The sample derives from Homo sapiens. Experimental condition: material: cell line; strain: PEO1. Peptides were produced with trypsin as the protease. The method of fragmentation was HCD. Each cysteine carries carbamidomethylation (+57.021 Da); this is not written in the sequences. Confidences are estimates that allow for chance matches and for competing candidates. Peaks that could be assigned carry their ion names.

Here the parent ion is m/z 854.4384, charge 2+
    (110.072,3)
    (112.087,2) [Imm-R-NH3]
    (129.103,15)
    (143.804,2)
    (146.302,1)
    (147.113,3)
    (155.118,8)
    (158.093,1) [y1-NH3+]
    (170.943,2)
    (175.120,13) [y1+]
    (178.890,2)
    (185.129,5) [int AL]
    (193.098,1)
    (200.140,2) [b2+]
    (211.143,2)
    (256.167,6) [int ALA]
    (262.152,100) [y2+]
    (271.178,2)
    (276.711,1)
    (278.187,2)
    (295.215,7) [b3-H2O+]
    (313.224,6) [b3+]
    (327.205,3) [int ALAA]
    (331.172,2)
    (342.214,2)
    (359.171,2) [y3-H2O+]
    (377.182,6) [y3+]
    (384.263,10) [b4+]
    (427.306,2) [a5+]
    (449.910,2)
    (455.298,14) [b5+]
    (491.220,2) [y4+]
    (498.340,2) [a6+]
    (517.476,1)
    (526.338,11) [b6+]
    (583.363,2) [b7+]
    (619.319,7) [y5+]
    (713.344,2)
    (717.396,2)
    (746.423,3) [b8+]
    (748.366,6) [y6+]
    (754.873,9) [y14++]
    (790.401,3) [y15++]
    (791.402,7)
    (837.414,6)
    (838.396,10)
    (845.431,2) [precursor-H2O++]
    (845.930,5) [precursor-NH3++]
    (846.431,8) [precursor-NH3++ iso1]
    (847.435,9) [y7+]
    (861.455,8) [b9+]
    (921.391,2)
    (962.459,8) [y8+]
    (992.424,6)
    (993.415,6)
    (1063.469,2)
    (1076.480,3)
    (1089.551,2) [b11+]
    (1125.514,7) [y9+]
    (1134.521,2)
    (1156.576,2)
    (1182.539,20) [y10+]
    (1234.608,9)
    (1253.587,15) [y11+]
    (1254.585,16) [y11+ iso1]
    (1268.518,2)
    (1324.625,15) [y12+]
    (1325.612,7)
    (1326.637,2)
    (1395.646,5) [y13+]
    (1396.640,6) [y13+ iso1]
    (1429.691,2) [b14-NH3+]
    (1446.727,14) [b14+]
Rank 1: KALAAAGYDVEKNN(deam)SR - 0.99
Molecular formula: C72H118N22O26 | Error: +2.0 ppm | Share of listed intensity explained: 76% | Bond coverage: 15 of 15 | Precursor neutral mass: 1706.862 Da